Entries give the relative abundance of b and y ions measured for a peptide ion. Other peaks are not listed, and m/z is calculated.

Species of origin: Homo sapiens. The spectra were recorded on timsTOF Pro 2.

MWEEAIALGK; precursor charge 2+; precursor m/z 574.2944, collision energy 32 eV
317.218	100	y3
388.255	66	y4
501.340	60	y5
572.377	19	y6
701.419	76	y7
830.462	89	y8
1016.541	78	y9

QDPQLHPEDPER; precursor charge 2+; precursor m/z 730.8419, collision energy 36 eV
401.214	86	y3
516.241	76	y4
582.288	46	b5
719.347	24	b6
742.337	100	y6
879.396	42	y7
945.442	91	b8
992.480	32	y8
1217.591	52	y10

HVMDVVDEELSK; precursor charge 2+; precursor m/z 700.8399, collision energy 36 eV
237.135	20	b2
347.229	28	y3
368.175	50	b3
476.271	46	y4
483.202	74	b4
582.270	18	b5
605.314	45	y5
681.339	21	b6
720.341	35	y6
796.366	45	b7
819.409	64	y7
918.478	52	y8
925.408	29	b8
1033.505	37	y9
1054.451	43	b9
1164.545	100	y10
1167.535	24	b10
1263.614	30	y11

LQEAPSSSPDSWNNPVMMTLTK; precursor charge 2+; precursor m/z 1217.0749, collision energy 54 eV
248.160	19	y2
361.245	42	y3
371.193	100	b3
442.230	41	b4
462.292	27	y4
593.333	58	y5
626.314	25	b6
713.346	32	b7
724.373	42	y6
800.378	25	b8
823.442	17	y7
920.494	29	y8
1012.458	13	b10
1034.537	4	y9
1099.490	58	b11
1148.580	4	y10
1285.570	25	b12
1399.612	24	b13

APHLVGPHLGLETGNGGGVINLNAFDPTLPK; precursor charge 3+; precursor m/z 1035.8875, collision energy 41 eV
419.240	36	b4
518.309	55	b5
555.350	91	y5
661.864	65	b13(2+)
671.872	56	y12(2+)
747.397	100	b15(2+)
775.907	80	b16(2+)
817.445	64	y7
832.929	62	b18(2+)
882.463	89	b19(2+)
888.483	30	y8
939.005	52	b20(2+)
996.026	58	b21(2+)
1002.525	37	y9
1052.568	52	b22(2+)
1115.609	62	y10
1229.652	63	y11
1342.737	38	y12
1344.211	36	y27(2+)

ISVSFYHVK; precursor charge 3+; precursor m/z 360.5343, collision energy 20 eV
383.240	45	y3
390.706	21	y6(2+)
440.240	26	y7(2+)
483.756	26	y8(2+)
546.303	20	y4
693.372	36	y5
780.404	100	y6
879.472	14	y7

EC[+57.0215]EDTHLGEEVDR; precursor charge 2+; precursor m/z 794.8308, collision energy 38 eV
290.081	50	b2
389.214	73	y3
419.123	58	b3
518.257	73	y4
534.150	71	b4
635.198	26	b5
647.299	49	y5
704.321	100	y6
772.257	34	b6
817.405	80	y7
885.341	65	b7
942.362	39	b8
954.464	93	y8
1055.512	25	y9
1071.405	27	b9
1170.539	33	y10
1299.581	26	y11
1414.543	26	b12

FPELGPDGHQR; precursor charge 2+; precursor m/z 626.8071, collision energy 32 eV
374.171	78	b3
497.258	100	y4
544.277	41	b5
612.285	49	y5
709.338	87	y6
756.356	43	b7
766.359	92	y7
879.443	38	y8
1105.538	12	y10

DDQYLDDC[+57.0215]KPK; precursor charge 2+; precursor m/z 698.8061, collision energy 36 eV
244.166	49	y2
359.120	50	b3
522.183	40	b4
532.291	100	y4
635.267	47	b5
647.318	26	y5
750.294	45	b6
762.345	50	y6
875.429	61	y7
1038.492	76	y8
1166.551	84	y9

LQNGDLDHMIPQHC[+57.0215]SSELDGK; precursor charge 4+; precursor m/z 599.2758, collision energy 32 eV
319.161	100	y3
413.214	36	b4
432.245	65	y4
516.724	19	y9(2+)
528.241	48	b5
561.288	42	y5
629.280	39	y11(2+)
648.320	32	y6
735.352	25	y7
751.342	41	y13(2+)
830.372	29	b14(2+)
895.383	44	y8
1019.951	41	y18(2+)
1032.442	57	y9
1076.973	52	y19(2+)
1124.491	75	b20(2+)
1257.553	51	y11

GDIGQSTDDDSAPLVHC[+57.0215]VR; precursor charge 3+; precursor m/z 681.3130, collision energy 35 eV
286.140	31	b3
434.218	31	y3
440.745	58	y7(2+)
571.277	57	y4
634.806	64	y11(2+)
670.345	28	y5
692.320	100	y12(2+)
742.844	65	y13(2+)
774.326	54	b8
783.429	38	y6
786.360	34	y14(2+)
850.389	53	y15(2+)
878.900	35	y16(2+)
880.482	29	y7
935.442	25	y17(2+)
951.519	32	y8
1038.551	13	y9
1153.578	23	y10
1268.605	31	y11

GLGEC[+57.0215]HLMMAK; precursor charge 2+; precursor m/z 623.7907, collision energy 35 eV
349.190	98	y3
357.177	82	b4
480.231	85	y4
593.315	47	y5
654.266	18	b6
730.374	57	y6
767.350	52	b7
890.405	100	y7
898.391	46	b8
1029.431	82	b9
1076.469	58	y9
1100.469	75	b10

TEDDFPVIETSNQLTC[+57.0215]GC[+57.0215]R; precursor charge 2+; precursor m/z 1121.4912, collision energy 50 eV
392.171	100	y3
461.151	86	b4
552.202	49	y4
608.220	81	b5
653.249	40	y5
705.273	58	b6
766.333	60	y6
804.341	17	b7
894.392	34	y7
917.425	57	b8
1008.435	68	y8
1095.467	44	y9
1196.515	49	y10
1325.557	43	y11
1438.641	17	y12
1537.710	49	y13